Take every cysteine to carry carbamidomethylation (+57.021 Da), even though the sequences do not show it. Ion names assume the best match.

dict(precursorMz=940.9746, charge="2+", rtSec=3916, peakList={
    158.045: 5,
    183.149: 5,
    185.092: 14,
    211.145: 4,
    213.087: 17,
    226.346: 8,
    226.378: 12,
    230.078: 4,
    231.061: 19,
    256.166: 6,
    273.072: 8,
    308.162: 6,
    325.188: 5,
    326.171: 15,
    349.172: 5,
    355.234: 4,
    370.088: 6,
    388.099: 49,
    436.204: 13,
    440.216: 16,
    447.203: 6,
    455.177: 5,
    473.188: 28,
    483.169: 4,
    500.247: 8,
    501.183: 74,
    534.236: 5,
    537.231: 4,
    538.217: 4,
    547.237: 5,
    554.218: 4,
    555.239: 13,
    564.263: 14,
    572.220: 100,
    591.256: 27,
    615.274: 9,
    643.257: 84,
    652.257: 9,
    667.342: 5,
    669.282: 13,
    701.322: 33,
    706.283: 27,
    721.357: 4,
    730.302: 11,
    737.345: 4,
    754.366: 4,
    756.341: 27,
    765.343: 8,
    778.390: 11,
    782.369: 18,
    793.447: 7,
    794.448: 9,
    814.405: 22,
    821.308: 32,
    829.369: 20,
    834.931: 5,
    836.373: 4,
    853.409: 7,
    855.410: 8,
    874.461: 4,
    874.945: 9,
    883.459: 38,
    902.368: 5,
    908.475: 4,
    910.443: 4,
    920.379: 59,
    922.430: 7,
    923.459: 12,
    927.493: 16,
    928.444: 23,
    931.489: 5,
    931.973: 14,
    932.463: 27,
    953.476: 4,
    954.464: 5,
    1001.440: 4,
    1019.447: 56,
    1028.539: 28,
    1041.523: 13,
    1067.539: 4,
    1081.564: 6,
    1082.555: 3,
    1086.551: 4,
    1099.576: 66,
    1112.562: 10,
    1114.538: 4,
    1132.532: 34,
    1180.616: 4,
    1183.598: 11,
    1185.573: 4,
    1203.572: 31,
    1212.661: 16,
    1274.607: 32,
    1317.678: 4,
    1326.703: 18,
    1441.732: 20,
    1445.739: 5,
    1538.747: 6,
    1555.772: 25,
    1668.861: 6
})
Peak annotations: 185.092 [a2]; 213.087 [b2]; 308.162 [b3-H2O]; 325.188 [internal PLN]; 326.171 [b3]; 349.172 [y3]; 436.204 [y4]; 440.216 [b4]; 537.231 [b5-H2O]; 538.217 [b5-NH3]; 547.237 [y5-NH3]; 555.239 [b5]; 564.263 [y5]; 652.257 [b6-NH3]; 667.342 [internal PLNDNI]; 669.282 [b6]; 701.322 [y6]; 765.343 [b7-NH3]; 778.390 [y14(2+)]; 782.369 [b7]; 814.405 [y7]; 834.931 [y15(2+)]; 836.373 [b8-NH3]; 853.409 [b8]; 874.461 [y16-H2O(2+)]; 874.945 [y16-NH3(2+)]; 883.459 [y16(2+)]; 927.493 [y8]; 931.973 [parent-H2O(2+)]; 932.463 [parent-NH3(2+)]; 1028.539 [y9]; 1067.539 [b10]; 1081.564 [y10-H2O]; 1082.555 [y10-NH3]; 1099.576 [y10]; 1180.616 [b11]; 1212.661 [y11]; 1317.678 [b12]; 1326.703 [y12]; 1441.732 [y13]; 1445.739 [b13]; 1538.747 [y14-NH3]; 1555.772 [y14]; 1668.861 [y15]
Sequence: DPLNDNIATLLHQSSDK (99%)
Modifications: none
Precursor error: +3.8 ppm
Share of listed intensity explained: 38%
From protein: Myosin-9 (MYH9, P35579)
Residues: 590-606
Taxon: Homo sapiens
Specificity: one end was not made by the enzyme

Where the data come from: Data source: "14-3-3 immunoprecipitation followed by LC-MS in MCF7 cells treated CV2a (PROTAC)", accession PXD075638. Sample: Homo sapiens. Sample conditions: strain: MCF7; material: cells; extract: pan-14-3-3 immunoprecipitation. For digestion, trypsin was used. Acquisition details: instrument Orbitrap Exploris 480, fragmentation HCD.